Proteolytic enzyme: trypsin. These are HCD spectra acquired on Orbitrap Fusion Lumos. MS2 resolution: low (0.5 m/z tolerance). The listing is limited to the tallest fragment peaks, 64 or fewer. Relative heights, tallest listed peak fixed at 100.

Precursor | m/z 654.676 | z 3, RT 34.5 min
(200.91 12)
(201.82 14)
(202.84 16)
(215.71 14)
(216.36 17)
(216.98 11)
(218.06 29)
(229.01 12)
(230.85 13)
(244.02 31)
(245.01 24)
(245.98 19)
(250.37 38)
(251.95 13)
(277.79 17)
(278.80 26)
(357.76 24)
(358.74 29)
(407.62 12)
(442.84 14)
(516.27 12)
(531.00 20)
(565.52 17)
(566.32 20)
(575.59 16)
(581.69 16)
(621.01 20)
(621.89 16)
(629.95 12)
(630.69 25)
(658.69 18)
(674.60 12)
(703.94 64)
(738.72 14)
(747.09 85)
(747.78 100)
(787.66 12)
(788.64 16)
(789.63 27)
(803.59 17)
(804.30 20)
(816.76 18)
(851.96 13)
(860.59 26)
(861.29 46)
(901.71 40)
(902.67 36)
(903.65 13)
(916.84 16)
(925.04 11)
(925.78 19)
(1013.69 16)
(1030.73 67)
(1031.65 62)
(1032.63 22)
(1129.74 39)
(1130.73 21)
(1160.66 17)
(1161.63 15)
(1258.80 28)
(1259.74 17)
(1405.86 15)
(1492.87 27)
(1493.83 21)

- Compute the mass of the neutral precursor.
  The neutral mass is 1961.006 Da, from (m/z − 1.00728) × 3.

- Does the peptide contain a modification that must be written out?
  No, none to report.

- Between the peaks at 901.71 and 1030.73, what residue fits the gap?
  Here the gap is 129.02, a match for glutamate (E) with its residue mass of 129.04.

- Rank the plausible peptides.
  LENISFEVENEKEILR
Match confidence: 0.99

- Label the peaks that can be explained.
  y6 = 787.66, y7 = 901.71, y8 = 1030.73, y8^2 = 516.27, y9 = 1129.74, y9^2 = 565.52, y10 = 1258.80, y10^2 = 629.95, y11 = 1405.86, y12 = 1492.87, y12^2 = 747.09, y13^2 = 803.59, y14^2 = 860.59, y15^2 = 925.04, y10-18^2 = 621.01, y9 13C = 1130.73, y10 13C = 1259.74, y12 13C = 1493.83

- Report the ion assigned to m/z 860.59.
  m/z 860.59 is assigned as y14^2, that is, the last 14 residues (NISFEVENEKEILR), charge 2+.

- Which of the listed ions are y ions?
  y6, y7, y8, y9, y10, y11, y12, y13, y14 and y15.

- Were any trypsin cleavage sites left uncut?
  Missed sites: 1, after K12.